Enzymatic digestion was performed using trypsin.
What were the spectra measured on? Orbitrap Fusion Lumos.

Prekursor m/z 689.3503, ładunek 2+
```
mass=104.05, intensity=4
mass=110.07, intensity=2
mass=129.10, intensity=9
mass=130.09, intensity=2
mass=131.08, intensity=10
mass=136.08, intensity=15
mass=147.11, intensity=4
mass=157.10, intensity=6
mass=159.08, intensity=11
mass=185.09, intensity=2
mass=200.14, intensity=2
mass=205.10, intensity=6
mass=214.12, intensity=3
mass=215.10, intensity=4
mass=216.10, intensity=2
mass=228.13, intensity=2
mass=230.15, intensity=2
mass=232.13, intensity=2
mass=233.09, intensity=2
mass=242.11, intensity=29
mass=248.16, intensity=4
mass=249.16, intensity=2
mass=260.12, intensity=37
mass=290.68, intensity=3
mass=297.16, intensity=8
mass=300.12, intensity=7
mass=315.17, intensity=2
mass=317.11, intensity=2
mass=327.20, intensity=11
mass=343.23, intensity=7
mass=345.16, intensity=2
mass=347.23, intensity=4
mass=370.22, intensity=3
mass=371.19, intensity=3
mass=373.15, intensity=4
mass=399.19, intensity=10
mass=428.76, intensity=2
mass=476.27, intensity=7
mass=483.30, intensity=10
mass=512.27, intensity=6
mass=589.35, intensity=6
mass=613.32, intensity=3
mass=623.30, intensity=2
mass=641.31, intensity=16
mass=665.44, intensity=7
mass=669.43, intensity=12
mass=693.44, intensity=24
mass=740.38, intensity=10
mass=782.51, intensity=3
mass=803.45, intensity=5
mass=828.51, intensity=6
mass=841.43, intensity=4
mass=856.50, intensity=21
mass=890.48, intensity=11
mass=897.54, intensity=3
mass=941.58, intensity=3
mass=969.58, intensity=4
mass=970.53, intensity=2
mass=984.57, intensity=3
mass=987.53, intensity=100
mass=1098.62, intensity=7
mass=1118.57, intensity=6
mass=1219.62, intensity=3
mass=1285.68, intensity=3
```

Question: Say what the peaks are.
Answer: 147.11 -> y1 | 248.16 -> y2 | 347.23 -> y3 | 476.27 -> y4 | 589.35 -> y5 | 803.45 -> y7 | 890.48 -> y8 | 987.53 -> y9 | 1118.57 -> y10 | 1219.62 -> y11 | 159.08 -> b2 | 260.12 -> b3 | 129.10 -> y1-H2O | 130.09 -> y1-NH3 | 230.15 -> y2-H2O | 242.11 -> b3-H2O | 373.15 -> b4-H2O | 131.08 -> a2 | 232.13 -> a3 | 157.10 -> int PS-CO | 185.09 -> int PS | 205.10 -> int TM-CO | 215.10 -> int DV | 233.09 -> int TM | 300.12 -> int PSD | 399.19 -> int PSDV | 512.27 -> int PSDVL | 641.31 -> int PSDVLE | 104.05 -> immonium M

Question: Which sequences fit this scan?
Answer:
#1 SATMPSDVLEVTK, probability 99%